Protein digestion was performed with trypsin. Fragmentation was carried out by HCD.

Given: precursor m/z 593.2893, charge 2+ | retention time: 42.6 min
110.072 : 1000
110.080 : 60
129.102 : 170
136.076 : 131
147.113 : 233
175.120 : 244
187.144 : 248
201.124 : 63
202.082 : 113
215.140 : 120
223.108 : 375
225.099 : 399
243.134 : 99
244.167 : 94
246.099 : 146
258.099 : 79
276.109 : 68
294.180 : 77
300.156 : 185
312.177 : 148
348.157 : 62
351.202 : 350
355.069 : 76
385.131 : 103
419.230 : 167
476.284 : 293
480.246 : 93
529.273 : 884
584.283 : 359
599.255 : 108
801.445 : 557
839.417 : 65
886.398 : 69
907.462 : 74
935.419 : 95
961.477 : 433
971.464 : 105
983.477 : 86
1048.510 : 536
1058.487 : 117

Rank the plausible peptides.
HSC(cam)PIDTSIR, 99%

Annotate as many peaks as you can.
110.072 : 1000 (imm H)
110.080 : 60 (?)
129.102 : 170 (?)
136.076 : 131 (?)
147.113 : 233 (?)
175.120 : 244 (y1)
187.144 : 248 (?)
201.124 : 63 (internal SI)
202.082 : 113 (?)
215.140 : 120 (?)
223.108 : 375 (?)
225.099 : 399 (b2)
243.134 : 99 (?)
244.167 : 94 (?)
246.099 : 146 (?)
258.099 : 79 (?)
276.109 : 68 (?)
294.180 : 77 (?)
300.156 : 185 (?)
312.177 : 148 (?)
348.157 : 62 (?)
351.202 : 350 (?)
355.069 : 76 (?)
385.131 : 103 (b3)
419.230 : 167 (?)
476.284 : 293 (y4)
480.246 : 93 (?)
529.273 : 884 (?)
584.283 : 359 (parent-H2O^2)
599.255 : 108 (?)
801.445 : 557 (y7)
839.417 : 65 (?)
886.398 : 69 (?)
907.462 : 74 (?)
935.419 : 95 (?)
961.477 : 433 (y8)
971.464 : 105 (?)
983.477 : 86 (?)
1048.510 : 536 (y9)
1058.487 : 117 (?)

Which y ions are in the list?
y1, y4, y7, y8 and y9.

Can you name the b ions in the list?
b2 and b3.

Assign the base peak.
For m/z 110.072, the assignment is imm H: the immonium ion of histidine.